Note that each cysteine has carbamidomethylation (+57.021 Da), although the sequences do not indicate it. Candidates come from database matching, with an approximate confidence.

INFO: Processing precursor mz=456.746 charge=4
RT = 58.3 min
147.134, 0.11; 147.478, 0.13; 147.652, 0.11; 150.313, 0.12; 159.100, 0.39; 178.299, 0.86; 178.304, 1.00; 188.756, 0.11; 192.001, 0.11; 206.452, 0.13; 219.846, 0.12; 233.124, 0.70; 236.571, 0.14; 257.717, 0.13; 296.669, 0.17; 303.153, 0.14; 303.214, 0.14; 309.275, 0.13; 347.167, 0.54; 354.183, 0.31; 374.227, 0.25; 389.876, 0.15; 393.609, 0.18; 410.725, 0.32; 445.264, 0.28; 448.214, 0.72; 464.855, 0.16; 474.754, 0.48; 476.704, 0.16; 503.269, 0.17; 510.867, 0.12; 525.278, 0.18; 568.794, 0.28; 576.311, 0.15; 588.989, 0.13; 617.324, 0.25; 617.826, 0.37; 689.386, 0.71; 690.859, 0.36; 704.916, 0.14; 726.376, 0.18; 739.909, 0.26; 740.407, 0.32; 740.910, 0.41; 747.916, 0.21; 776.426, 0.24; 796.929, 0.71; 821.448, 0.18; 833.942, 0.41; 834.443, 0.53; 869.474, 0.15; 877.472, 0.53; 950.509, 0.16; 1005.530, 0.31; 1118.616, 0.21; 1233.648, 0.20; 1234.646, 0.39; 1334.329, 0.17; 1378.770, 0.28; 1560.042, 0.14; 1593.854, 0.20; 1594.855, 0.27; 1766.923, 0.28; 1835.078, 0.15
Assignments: 303.21 [y2 +KR], 159.10 [z1 +R], 374.23 [z3 +SK], 445.26 [z4 +A], 296.67 [z5^2+ +F], 354.18 [z6^2+ +D], 410.73 [z7^2+ +L], 474.75 [z8^2+ +Q], 525.28 [z9^2+ +T], 568.79 [z10^2+ +S], 739.91 [z13^2+ +TKI], 796.93 [z14^2+ +N], 233.12 [c2 +SQ], 347.17 [c3 +N], 448.21 [c4 +T], 576.31 [c5 +K], 689.39 [c6 +I], 776.43 [c7 +S], 877.47 [c8 +T], 1005.53 [c9 +Q], 503.27 [c9^2+], 1118.62 [c10 +L], 1233.65 [c11 +D], 617.32 [c11^2+], 690.86 [c12^2+ +F], 726.38 [c13^2+ +A], 833.94 [c15^2+ +SK], 821.45 [z7+H], 1378.77 [z12+H], 1593.85 [z14+H], 617.83 [c11^2+ iso1], 740.41 [z13^2+ iso1], 740.91 [z13^2+ iso2], 834.44 [c15^2+ iso1], 1594.86 [z14+H iso1]
Hits:
1) SQNTKISTQLDFASKR - confident, 99%
Modifications: none
Formula: C77H130N24O27
Monoisotopic mass: 1822.9537 Da
Intensity explained: 67%
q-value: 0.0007
From protein: Nucleoprotein TPR (TPR, P12270)
Organism: Homo sapiens

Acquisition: The sample was sourced from Homo sapiens. Recorded for this sample: strain: U2OS; material: cells; genotype: HPF1 knockout; treatment: hydrogen peroxide; dose: 2 mM; time: 10 min; extract: whole cell lysate, mono-ADP-ribose peptide enrichment. Proteolysis was carried out with trypsin. The instrument in this experiment was Orbitrap Fusion Lumos; ions were fragmented by ETD.